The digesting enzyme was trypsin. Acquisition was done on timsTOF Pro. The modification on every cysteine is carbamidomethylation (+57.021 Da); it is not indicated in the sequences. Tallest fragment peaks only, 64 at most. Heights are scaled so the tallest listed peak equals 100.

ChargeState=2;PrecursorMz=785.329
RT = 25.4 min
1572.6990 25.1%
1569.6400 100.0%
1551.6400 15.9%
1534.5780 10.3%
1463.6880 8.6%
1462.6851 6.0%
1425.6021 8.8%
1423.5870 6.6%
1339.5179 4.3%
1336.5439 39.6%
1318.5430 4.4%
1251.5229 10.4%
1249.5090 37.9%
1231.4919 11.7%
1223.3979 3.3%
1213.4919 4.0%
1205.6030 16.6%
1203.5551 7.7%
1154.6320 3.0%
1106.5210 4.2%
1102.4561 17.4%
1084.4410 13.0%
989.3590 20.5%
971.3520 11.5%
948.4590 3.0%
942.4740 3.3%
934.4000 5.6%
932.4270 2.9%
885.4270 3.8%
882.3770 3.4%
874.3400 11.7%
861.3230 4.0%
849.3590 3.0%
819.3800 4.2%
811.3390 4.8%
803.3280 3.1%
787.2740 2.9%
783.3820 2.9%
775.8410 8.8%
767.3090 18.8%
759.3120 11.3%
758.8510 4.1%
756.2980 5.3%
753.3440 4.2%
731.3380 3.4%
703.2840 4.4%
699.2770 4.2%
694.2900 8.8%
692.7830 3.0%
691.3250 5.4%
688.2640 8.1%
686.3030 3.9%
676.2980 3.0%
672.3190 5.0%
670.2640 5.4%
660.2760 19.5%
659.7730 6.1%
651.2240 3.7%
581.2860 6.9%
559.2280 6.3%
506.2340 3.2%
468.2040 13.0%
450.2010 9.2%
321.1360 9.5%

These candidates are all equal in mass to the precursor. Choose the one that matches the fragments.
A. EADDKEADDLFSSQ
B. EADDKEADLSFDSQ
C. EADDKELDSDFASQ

The peptide is EADDKEADDLFSSQ (A). Count the b and y ions that match: 13 for A, 7 for B and 4 for C.

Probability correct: 0.99
Explained peaks:
  321.1360 y3
  450.2010 y4-18
  468.2040 y4
  559.2280 b5
  581.2860 y5
  659.7730 b12-18(2+)
  660.2760 a6
  670.2640 b6-18
  688.2640 b6
  703.2840 b13-18(2+)
  759.3120 b7
  811.3390 y7
  874.3400 b8
  882.3770 y8
  971.3520 b9-18
  989.3590 b9
  1084.4410 b10-18
  1102.4561 b10
  1231.4919 b11-18
  1249.5090 b11
  1318.5430 b12-18
  1336.5439 b12
  1423.5870 b13
  1569.6400 p